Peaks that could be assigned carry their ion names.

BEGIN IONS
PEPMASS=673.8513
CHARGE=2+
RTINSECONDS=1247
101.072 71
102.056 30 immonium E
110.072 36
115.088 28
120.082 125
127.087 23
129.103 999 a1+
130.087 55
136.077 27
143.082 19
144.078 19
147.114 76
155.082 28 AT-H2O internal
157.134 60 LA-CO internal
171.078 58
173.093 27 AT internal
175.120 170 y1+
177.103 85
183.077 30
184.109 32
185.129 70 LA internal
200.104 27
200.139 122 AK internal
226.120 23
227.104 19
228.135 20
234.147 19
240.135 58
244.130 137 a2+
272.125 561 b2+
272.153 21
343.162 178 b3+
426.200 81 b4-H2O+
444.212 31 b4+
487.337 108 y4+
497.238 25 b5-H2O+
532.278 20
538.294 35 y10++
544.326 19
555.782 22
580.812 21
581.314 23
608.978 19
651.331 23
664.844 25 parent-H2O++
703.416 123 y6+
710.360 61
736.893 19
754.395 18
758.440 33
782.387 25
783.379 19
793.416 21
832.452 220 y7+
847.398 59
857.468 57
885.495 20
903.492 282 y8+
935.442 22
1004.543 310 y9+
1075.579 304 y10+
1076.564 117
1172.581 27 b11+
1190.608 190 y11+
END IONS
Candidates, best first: {"[Carbamidomethyl]-VDATAETDLAKR": "85%", "anything else": "15%"}
Molecular formula: C55H95N17O22; Theoretical neutral mass: 1345.6838 Da; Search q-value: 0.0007; Measured neutral mass: 1345.688 Da

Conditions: Sample: Homo sapiens. Experimental condition: material: brain tumor tissue; clinical group: meningioma. Digestion protease: trypsin. Tandem mass spectra were obtained on Q Exactive by means of HCD fragmentation.